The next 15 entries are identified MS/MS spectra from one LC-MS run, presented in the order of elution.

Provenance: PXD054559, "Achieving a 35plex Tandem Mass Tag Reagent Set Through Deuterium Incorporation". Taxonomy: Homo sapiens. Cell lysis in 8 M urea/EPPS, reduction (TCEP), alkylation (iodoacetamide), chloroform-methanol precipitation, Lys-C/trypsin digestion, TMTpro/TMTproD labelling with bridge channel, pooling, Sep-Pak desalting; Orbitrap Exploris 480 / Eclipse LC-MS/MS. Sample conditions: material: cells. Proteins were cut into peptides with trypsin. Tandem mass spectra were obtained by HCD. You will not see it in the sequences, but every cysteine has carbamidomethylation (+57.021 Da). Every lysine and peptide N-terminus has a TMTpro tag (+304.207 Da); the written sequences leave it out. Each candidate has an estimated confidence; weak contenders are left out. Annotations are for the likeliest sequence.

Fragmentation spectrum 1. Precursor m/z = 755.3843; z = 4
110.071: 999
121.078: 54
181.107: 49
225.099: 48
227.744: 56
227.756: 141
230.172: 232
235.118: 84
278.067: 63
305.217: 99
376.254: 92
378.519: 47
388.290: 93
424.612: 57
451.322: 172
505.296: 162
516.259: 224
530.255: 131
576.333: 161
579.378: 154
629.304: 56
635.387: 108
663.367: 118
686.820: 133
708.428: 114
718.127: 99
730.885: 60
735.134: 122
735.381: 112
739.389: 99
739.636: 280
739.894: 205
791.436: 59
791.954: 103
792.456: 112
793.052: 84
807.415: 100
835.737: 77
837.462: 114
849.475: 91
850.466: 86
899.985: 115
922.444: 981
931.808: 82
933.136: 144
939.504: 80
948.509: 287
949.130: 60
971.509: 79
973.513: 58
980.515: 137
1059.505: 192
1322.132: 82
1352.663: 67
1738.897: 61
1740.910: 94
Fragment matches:
* 110.071 = imm(H)
* 235.118 = HP internal
* 305.217 = whole tag
* 376.254 = b1
* 451.322 = y1
* 505.296 = b2
* 530.255 = b8++
* 576.333 = b3
* 579.378 = y2
* 629.304 = b10++
* 635.387 = y5++
* 663.367 = b4
* 686.820 = b11++
* 708.428 = y3
* 739.389 = prec-CH4SO++++
* 739.636 = prec-CH4SO++++ 13C
* 739.894 = prec-CH4SO++++ 13C2
* 807.415 = b6
* 837.462 = y4
* 922.444 = b7
* 948.509 = y11-CH4SO++
* 971.509 = y11-H2O++
* 980.515 = y11++
* 1059.505 = b8
* 1322.132 = y18++
What it could be: {"AEASSGDHPTDTEM(+15.99)KEEQK": "99%"}

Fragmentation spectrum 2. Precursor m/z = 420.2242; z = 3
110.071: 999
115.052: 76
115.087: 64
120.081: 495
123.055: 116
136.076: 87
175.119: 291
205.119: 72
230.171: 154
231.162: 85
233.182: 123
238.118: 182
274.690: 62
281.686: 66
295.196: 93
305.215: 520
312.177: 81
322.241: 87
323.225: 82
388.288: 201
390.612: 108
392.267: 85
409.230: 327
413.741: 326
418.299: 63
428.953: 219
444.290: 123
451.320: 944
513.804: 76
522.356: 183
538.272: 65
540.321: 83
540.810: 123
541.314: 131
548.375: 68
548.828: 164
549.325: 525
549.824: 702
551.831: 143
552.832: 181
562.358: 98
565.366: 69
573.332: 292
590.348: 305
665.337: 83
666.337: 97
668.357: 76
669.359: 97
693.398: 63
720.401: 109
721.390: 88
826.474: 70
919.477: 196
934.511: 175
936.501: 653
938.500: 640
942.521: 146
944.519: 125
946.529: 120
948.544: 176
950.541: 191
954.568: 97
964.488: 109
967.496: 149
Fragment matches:
* 110.071 = imm(H)
* 175.119 = y1
* 205.119 = y3++
* 305.215 = whole tag
* 312.177 = y2
* 409.230 = y3
* 538.272 = y4
* 590.348 = b3
* 721.390 = b4
What it could be: {"DLGMEPHR": "95%"}

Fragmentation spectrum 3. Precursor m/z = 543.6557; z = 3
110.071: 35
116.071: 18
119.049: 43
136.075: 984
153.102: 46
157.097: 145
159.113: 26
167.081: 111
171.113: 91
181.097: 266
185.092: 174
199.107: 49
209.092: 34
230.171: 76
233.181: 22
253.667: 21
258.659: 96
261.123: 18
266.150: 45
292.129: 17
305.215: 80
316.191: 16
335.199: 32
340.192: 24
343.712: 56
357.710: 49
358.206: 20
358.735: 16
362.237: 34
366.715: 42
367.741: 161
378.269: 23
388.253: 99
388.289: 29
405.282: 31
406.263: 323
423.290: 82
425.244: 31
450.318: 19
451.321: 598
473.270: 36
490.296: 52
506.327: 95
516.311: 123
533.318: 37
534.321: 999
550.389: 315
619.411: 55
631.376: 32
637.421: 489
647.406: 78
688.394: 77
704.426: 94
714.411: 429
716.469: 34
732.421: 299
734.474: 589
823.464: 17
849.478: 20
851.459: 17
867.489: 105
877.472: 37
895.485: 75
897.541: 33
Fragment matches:
* 136.075 = imm(Y)
* 157.097 = PS-CO internal
* 167.081 = PS-H2O internal
* 171.113 = PT-CO internal
* 181.097 = PT-H2O internal
* 185.092 = PS internal
* 199.107 = PT internal
* 261.123 = YP internal
* 305.215 = whole tag
* 358.735 = y4-H2O++
* 367.741 = y4++
* 378.269 = a1
* 406.263 = b1
* 451.321 = y1
* 506.327 = a2
* 516.311 = b2-H2O
* 534.321 = b2
* 550.389 = y2
* 619.411 = y3-H2O
* 631.376 = b3
* 637.421 = y3
* 704.426 = a4
* 714.411 = b4-H2O
* 716.469 = y4-H2O
* 732.421 = b4
* 734.474 = y4
* 867.489 = a5
* 877.472 = b5-H2O
* 895.485 = b5
* 897.541 = y5
What it could be: {"TQPTYPSVK": "99%"}

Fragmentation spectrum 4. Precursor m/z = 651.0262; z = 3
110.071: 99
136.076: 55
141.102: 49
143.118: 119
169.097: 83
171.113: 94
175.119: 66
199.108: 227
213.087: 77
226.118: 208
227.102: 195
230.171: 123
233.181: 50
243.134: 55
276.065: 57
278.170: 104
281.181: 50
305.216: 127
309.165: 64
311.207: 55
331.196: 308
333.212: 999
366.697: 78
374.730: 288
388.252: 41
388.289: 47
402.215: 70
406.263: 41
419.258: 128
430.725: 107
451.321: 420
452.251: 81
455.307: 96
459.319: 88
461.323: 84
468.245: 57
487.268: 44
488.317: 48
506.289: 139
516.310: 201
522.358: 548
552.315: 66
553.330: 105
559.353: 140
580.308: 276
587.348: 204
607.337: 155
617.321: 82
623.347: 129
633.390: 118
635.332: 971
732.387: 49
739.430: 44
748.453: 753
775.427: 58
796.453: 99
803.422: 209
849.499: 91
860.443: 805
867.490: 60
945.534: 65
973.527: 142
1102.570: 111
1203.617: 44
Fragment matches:
* 141.102 = PA-CO internal
* 143.118 = GL-CO internal
* 169.097 = PA internal
* 171.113 = GL internal
* 199.108 = TP internal
* 226.118 = PAG internal
* 227.102 = EP internal
* 243.134 = LE internal
* 305.216 = whole tag
* 374.730 = y4++
* 419.258 = b1
* 451.321 = y1
* 468.245 = PAGLE internal
* 506.289 = b2
* 522.358 = y2
* 607.337 = a3
* 617.321 = b3-H2O
* 633.390 = y3-H2O
* 635.332 = b3
* 732.387 = b4
* 748.453 = y4
* 775.427 = a5
* 803.422 = b5
* 849.499 = y5
* 860.443 = b6
* 945.534 = a7
* 973.527 = b7
* 1102.570 = b8
* 1203.617 = b9
What it could be: {"NSEPAGLETPEAK": "99%"}

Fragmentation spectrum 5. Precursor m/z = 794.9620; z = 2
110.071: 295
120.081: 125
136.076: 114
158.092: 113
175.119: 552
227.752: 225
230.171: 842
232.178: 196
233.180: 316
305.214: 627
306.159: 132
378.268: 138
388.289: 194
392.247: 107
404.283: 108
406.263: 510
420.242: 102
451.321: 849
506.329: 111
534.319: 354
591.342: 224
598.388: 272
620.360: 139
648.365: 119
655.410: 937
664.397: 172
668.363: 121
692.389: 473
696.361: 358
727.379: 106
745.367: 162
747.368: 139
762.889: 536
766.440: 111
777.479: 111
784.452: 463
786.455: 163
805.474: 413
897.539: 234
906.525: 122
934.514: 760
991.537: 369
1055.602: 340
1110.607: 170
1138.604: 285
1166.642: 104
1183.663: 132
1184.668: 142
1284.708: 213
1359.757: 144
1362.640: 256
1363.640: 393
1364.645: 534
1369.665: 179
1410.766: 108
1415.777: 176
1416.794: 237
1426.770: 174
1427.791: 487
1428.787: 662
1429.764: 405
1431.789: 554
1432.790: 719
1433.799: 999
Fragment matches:
* 120.081 = imm(F)
* 305.214 = whole tag
* 378.268 = a1
* 406.263 = b1
* 451.321 = y1
* 506.329 = a2
* 534.319 = b2
* 591.342 = b3
* 598.388 = y2
* 655.410 = y3
* 664.397 = a4
* 692.389 = b4
* 766.440 = y4-H2O
* 777.479 = a5
* 784.452 = y4
* 786.455 = prec-NH3++
* 805.474 = b5
* 897.539 = y5
* 906.525 = a6
* 934.514 = b6
* 991.537 = b7
* 1055.602 = y7
* 1110.607 = a8
* 1138.604 = b8
* 1166.642 = y8-NH3
* 1183.663 = y8
* 1184.668 = y8 13C
What it could be: {"TQGTLEGFK": "99%"}

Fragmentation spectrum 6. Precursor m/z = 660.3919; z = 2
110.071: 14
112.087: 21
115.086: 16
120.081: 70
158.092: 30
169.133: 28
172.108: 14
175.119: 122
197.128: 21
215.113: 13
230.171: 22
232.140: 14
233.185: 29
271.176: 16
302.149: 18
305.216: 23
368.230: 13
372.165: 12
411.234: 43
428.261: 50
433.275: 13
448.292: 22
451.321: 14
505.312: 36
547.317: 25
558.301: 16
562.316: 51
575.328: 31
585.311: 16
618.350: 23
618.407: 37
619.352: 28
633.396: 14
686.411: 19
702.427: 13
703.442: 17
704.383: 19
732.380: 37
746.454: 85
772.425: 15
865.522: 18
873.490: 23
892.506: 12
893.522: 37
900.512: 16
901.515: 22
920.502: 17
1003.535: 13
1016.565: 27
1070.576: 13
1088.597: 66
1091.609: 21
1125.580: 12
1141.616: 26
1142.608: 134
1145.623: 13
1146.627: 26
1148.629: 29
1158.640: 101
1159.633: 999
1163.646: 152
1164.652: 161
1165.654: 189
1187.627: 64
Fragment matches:
* 112.087 = imm(R-NH3)
* 120.081 = imm(F)
* 158.092 = y1-NH3
* 175.119 = y1
* 271.176 = y2-NH3
* 305.216 = whole tag
* 547.317 = b3
* 618.350 = b4
* 702.427 = y6
* 772.425 = b6
* 901.515 = y8
What it could be: {"GGQAPGFLLR": "90%"}

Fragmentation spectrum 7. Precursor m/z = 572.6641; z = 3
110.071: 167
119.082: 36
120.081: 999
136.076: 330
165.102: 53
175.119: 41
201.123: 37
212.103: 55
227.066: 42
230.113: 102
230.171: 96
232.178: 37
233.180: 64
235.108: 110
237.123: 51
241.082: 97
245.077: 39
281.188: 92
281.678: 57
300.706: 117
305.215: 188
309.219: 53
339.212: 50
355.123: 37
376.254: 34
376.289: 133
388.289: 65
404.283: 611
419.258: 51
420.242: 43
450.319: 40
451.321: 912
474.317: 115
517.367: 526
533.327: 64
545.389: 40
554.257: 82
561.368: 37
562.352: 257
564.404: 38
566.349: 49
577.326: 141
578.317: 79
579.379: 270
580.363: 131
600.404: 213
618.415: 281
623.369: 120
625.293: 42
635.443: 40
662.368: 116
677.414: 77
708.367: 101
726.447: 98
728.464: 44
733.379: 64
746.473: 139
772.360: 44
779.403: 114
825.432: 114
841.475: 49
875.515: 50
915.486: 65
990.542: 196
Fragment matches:
* 120.081 = imm(F)
* 212.103 = TQ-H2O internal
* 227.066 = ED-H2O internal
* 230.113 = TQ internal
* 245.077 = ED internal
* 281.678 = y2-NH3++
* 305.215 = whole tag
* 376.289 = a1
* 404.283 = b1
* 451.321 = y1
* 517.367 = b2
* 561.368 = y2-H2O
* 562.352 = y2-NH3
* 579.379 = y2
* 600.404 = b3-H2O
* 618.415 = b3
* 726.447 = y3
* 728.464 = b4-H2O
* 746.473 = b4
* 841.475 = y4
* 875.515 = b5
* 990.542 = b6
What it could be: {"VLTQEDFQK": "99%"}

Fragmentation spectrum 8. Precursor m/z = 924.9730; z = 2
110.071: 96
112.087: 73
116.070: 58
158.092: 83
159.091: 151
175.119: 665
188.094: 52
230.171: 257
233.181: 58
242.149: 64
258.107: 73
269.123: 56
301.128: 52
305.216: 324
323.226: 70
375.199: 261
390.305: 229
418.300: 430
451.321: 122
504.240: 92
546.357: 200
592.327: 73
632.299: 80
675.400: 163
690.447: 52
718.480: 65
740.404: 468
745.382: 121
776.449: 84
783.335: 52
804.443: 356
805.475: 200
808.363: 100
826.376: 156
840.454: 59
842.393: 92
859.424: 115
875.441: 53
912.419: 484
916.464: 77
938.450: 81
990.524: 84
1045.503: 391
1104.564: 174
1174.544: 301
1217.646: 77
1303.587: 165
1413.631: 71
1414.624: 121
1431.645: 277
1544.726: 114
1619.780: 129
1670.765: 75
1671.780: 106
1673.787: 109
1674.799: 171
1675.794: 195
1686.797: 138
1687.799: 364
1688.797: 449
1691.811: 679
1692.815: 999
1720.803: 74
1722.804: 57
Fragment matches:
* 112.087 = imm(R-NH3)
* 158.092 = y1-NH3
* 159.091 = imm(W)
* 175.119 = y1
* 242.149 = LQ internal
* 258.107 = QE internal
* 301.128 = WN internal
* 305.216 = whole tag
* 375.199 = y3
* 390.305 = a1
* 418.300 = b1
* 504.240 = y4
* 546.357 = b2
* 632.299 = y5
* 675.400 = b3
* 745.382 = y6
* 776.449 = a4
* 804.443 = b4
* 842.393 = y7-NH3
* 859.424 = y7
* 916.464 = prec-NH3++
* 990.524 = b5
* 1045.503 = y8
* 1104.564 = b6
* 1174.544 = y9
* 1217.646 = b7
* 1303.587 = y10
* 1413.631 = y11-H2O
* 1414.624 = y11-NH3
* 1431.645 = y11
What it could be: {"LQEEWNLQEAER": "99%"}

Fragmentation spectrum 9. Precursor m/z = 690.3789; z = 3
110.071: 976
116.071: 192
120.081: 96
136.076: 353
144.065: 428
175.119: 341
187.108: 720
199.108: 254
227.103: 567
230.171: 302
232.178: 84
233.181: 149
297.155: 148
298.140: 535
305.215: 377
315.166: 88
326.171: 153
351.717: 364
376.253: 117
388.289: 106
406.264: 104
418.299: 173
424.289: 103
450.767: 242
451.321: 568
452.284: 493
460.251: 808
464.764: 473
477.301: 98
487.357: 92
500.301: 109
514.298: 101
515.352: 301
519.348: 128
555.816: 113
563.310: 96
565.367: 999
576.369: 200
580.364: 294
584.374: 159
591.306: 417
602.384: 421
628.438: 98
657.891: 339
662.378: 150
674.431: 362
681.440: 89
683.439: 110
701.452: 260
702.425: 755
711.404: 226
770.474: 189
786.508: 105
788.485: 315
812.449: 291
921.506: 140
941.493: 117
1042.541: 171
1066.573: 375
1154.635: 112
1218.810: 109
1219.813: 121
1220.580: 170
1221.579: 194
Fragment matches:
* 110.071 = imm(H)
* 120.081 = imm(F)
* 305.215 = whole tag
* 326.171 = PEV internal
* 351.717 = b3++
* 424.289 = a1
* 451.321 = y1
* 452.284 = b1
* 464.764 = b5++
* 514.298 = b6++
* 555.816 = b7-H2O++
* 565.367 = b2
* 580.364 = y2
* 674.431 = a3
* 702.425 = b3
* 711.404 = y3
* 812.449 = y4
* 941.493 = y5
* 1042.541 = y6
What it could be: {"FLHPEVTETMEK": "99%"}

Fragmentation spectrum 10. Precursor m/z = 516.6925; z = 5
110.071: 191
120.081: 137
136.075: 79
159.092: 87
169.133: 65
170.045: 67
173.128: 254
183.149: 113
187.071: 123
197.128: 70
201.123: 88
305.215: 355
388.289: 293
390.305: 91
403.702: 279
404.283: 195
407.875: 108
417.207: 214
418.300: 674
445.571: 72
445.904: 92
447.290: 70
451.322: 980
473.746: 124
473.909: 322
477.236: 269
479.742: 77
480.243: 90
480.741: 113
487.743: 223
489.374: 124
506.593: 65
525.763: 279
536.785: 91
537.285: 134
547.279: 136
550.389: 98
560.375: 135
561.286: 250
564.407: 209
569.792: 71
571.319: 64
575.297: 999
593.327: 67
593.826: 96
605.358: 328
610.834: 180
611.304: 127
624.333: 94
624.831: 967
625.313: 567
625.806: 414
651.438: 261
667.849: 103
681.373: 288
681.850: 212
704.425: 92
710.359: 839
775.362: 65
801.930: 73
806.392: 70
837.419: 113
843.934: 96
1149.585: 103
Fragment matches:
* 110.071 = imm(H)
* 120.081 = imm(F)
* 305.215 = whole tag
* 417.207 = b7+++
* 447.290 = y5++
* 451.322 = y1
* 473.909 = b9+++
* 487.743 = b5++
* 564.407 = y2
* 571.319 = b2
* 625.313 = b7++
* 651.438 = y3
* 681.850 = b8++
* 710.359 = b9++
* 837.419 = b4
* 843.934 = b12++
What it could be: {"EHHEHFQIGPLGEISLK": "99%"}

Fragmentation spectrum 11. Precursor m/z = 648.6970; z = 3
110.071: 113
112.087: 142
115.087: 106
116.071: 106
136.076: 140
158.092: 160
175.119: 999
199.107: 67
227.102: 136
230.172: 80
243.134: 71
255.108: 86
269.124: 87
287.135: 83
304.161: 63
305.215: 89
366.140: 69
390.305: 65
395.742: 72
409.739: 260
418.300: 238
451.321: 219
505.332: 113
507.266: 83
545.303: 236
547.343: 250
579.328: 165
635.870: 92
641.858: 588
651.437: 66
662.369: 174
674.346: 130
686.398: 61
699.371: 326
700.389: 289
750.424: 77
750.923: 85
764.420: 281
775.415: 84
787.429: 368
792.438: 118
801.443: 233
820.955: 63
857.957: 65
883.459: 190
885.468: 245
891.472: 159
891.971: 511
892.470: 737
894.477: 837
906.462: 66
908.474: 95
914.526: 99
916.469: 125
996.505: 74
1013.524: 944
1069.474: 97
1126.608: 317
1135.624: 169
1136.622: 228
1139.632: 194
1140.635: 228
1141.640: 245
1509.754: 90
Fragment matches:
* 112.087 = imm(R-NH3)
* 158.092 = y1-NH3
* 175.119 = y1
* 199.107 = PE-CO internal
* 227.102 = PE internal
* 243.134 = EL internal
* 287.135 = y2-NH3
* 304.161 = y2
* 305.215 = whole tag
* 390.305 = a1
* 409.739 = b4++
* 418.300 = b1
* 507.266 = y8++
* 545.303 = y4
* 547.343 = b2
* 579.328 = b7++
* 635.870 = b8++
* 641.858 = y10++
* 662.369 = b3
* 674.346 = y5
* 699.371 = y11++
* 700.389 = b9++
* 764.420 = b10++
* 787.429 = y6
* 801.443 = b4-NH3
* 820.955 = b11++
* 914.526 = b5-NH3
* 916.469 = y7
* 996.505 = y8-NH3
* 1013.524 = y8
* 1126.608 = y9
* 1139.632 = b7-H2O
* 1140.635 = b7-H2O 13C
* 1141.640 = b7-H2O 13C2
* 1509.754 = y12-NH3
What it could be: {"IEDRLPELEQLER": "99%"}

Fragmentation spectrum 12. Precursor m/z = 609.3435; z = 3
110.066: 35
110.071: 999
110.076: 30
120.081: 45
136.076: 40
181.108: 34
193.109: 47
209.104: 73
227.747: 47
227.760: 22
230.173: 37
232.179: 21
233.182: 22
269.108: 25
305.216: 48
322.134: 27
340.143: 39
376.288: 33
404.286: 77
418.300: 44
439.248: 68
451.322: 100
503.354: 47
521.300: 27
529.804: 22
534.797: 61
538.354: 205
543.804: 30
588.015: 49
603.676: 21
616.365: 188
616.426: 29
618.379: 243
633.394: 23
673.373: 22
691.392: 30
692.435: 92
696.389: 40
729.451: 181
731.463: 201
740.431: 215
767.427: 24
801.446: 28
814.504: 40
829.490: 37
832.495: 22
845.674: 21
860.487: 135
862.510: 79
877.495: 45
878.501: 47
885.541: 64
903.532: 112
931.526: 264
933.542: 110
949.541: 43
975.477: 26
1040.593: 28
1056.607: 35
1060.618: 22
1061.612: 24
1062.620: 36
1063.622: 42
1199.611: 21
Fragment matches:
* 110.071 = imm(H)
* 181.108 = AH-CO internal
* 209.104 = AH internal
* 269.108 = HM internal
* 305.216 = whole tag
* 340.143 = AHM internal
* 376.288 = a1
* 404.286 = b1
* 439.248 = y5++
* 451.322 = y1
* 503.354 = b2
* 534.797 = b7-H2O++
* 538.354 = y2
* 543.804 = b7++
* 588.015 = prec-CH4SO+++
* 603.676 = prec-NH3+++
* 618.379 = b3
* 731.463 = b4
* 740.431 = y4
* 814.504 = b5-CH4SO
* 860.487 = b5-H2O
* 877.495 = y5
* 878.501 = b5
* 885.541 = b6-CH4SO
* 931.526 = b6-H2O
* 949.541 = b6
* 1199.611 = b8-H2O
What it could be: {"VVDLM(+15.99)AHMASK": "99%"}

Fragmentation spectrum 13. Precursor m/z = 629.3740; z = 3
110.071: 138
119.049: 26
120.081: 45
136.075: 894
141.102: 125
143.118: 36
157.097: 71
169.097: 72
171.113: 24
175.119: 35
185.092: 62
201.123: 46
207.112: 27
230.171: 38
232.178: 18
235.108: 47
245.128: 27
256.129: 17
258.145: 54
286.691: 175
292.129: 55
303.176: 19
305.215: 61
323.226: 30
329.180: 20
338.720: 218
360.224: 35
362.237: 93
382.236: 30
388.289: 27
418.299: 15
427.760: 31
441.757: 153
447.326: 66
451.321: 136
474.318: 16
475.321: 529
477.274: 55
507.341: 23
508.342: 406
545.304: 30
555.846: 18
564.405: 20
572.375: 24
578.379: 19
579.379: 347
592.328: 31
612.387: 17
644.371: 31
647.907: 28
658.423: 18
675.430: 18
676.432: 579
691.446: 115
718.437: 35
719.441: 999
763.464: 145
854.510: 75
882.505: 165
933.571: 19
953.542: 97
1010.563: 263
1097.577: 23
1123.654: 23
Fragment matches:
* 120.081 = imm(F)
* 136.075 = imm(Y)
* 141.102 = PA-CO internal
* 143.118 = GL-CO internal
* 157.097 = SP-CO internal
* 169.097 = PA internal
* 171.113 = GL internal
* 185.092 = SP internal
* 201.123 = LS internal
* 207.112 = YA-CO internal
* 235.108 = YA internal
* 245.128 = PF internal
* 256.129 = SPA internal
* 258.145 = GLS internal
* 292.129 = YAG internal
* 305.215 = whole tag
* 329.180 = AGLS internal
* 338.720 = y4++
* 362.237 = b1
* 382.236 = y5++
* 447.326 = a2
* 451.321 = y1
* 475.321 = b2
* 508.342 = y2
* 572.375 = b3
* 579.379 = y3
* 658.423 = y4-H2O
* 676.432 = y4
* 691.446 = a4
* 719.441 = b4
* 763.464 = y5
* 854.510 = a5
* 882.505 = b5
* 933.571 = y7
* 953.542 = b6
* 1010.563 = b7
* 1123.654 = b8
What it could be: {"GLPFYAGLSPAGK": "99%"}

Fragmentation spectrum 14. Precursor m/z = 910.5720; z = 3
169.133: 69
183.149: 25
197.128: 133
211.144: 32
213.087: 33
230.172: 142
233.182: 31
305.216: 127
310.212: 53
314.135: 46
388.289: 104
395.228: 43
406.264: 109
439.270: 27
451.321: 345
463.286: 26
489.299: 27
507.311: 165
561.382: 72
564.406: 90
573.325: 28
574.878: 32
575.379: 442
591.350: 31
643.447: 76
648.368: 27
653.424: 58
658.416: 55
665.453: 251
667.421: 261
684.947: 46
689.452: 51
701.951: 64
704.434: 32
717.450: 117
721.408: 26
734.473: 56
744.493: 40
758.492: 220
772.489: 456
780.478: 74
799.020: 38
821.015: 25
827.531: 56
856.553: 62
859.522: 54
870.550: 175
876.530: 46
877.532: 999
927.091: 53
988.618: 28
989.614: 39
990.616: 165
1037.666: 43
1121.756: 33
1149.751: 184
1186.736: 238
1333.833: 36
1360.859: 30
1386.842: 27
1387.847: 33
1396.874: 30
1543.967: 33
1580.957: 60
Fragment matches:
* 169.133 = PV-CO internal
* 183.149 = PL-CO internal
* 197.128 = PV internal
* 211.144 = PL internal
* 213.087 = PD internal
* 305.216 = whole tag
* 310.212 = LPV internal
* 314.135 = PDT internal
* 395.228 = PSPL internal
* 406.264 = b1
* 439.270 = y5++
* 451.321 = y1
* 489.299 = b2-H2O
* 507.311 = b2
* 564.406 = y2
* 575.379 = b5++
* 591.350 = PSPLPV internal
* 643.447 = PLK internal
* 658.416 = b7-H2O++
* 665.453 = y3
* 667.421 = b7++
* 689.452 = a4
* 717.450 = b4
* 744.493 = TPLK internal
* 772.489 = b9++
* 780.478 = y4
* 821.015 = b10++
* 827.531 = PLKPS internal
* 859.522 = y5-H2O
* 870.550 = b11++
* 877.532 = y5
* 927.091 = b12++
* 990.616 = y6
* 1121.756 = a5
* 1149.751 = b5
* 1186.736 = y8
* 1333.833 = b7
* 1396.874 = y10
* 1543.967 = b9
* 1580.957 = y12
What it could be: {"TTPLKPSPLPVIPDTIK": "99%"}

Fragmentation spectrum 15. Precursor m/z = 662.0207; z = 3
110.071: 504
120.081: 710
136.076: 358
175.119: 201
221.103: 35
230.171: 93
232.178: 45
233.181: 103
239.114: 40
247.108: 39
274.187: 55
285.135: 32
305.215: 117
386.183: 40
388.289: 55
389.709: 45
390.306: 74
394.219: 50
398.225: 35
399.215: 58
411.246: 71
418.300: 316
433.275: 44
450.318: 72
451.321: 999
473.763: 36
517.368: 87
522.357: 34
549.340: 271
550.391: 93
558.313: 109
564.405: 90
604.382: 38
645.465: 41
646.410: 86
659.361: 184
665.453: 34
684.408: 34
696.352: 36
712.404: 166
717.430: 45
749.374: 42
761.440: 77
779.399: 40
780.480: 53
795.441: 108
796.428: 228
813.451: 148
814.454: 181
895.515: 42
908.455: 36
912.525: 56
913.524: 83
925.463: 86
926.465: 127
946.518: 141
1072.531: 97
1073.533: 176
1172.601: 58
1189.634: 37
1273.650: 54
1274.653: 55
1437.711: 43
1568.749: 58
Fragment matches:
* 110.071 = imm(H)
* 120.081 = imm(F)
* 136.076 = imm(Y)
* 175.119 = y1
* 221.103 = HT-H2O internal
* 239.114 = HT internal
* 274.187 = y2
* 285.135 = FH internal
* 305.215 = whole tag
* 386.183 = HTF internal
* 389.709 = y6-H2O++
* 390.306 = a1
* 394.219 = y3-NH3
* 411.246 = y3
* 418.300 = b1
* 549.340 = b2
* 558.313 = y4
* 659.361 = y5
* 684.408 = a3
* 712.404 = b3
* 779.399 = y6-NH3
* 795.441 = b4-H2O
* 796.428 = y6
* 813.451 = b4
* 912.525 = b5
* 925.463 = y7
* 1072.531 = y8
What it could be: {"IMYTVFEHTFHVR": "99%"}